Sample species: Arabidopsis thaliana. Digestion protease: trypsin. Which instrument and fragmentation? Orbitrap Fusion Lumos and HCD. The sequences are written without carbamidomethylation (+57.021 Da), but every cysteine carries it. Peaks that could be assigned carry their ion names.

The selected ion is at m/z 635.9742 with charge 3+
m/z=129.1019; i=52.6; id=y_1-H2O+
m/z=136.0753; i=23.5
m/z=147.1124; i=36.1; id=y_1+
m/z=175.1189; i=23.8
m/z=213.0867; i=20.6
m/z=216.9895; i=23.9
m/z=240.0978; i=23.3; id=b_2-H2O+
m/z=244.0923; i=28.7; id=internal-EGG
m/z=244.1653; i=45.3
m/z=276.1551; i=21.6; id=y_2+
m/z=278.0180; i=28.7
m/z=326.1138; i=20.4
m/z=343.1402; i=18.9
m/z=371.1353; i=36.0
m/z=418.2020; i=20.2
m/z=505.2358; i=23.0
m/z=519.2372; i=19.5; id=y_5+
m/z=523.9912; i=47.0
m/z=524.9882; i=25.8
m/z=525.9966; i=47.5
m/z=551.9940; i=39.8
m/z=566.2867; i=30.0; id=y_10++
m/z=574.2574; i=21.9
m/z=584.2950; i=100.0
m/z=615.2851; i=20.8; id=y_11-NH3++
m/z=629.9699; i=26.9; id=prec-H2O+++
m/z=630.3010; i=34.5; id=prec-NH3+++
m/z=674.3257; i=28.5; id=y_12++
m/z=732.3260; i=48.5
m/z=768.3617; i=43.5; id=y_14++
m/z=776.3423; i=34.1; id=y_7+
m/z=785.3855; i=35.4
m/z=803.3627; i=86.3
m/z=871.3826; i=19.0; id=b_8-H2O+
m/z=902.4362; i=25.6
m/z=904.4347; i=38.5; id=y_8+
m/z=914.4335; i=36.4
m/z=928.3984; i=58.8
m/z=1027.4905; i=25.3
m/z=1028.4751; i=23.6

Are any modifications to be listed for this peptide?
Modifications to report: none.

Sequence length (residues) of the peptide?
17 residues long.

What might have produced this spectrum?
QEISTTDNIKQEGGEEK
Confidence: 99%
Could also be: none close

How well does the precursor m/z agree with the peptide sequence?
The expected m/z is 635.9727, making the error +2.3 ppm.

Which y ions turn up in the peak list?
y1, y2, y5, y7, y8, y10, y12 and y14.

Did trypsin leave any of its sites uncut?
Uncut after K10; total 1.

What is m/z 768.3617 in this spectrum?
The peak at m/z 768.3617 is assigned to y_14++, which represents the last 14 residues (STTDNIKQEGGEEK), charge 2+.